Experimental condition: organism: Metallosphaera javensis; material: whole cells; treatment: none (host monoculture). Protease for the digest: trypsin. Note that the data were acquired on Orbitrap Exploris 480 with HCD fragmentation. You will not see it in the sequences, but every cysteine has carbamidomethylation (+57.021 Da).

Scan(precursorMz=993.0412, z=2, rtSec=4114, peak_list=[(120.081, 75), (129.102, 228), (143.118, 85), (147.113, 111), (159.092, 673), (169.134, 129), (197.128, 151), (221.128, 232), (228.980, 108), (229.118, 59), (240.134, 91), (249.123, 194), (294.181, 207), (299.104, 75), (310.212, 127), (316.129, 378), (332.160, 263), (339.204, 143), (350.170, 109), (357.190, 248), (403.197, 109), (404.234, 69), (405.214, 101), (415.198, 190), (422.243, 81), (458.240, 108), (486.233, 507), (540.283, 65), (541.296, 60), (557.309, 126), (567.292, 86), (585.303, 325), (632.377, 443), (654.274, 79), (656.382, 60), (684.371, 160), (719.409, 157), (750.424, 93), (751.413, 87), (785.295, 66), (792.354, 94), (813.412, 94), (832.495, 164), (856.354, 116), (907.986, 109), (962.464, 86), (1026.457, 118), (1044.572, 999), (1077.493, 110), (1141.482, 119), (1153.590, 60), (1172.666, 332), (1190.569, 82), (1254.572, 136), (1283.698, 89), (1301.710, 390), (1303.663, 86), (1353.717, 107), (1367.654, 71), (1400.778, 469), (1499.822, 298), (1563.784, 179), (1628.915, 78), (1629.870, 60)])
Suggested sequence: no confident match
Precursor neutral mass: 1984.068 Da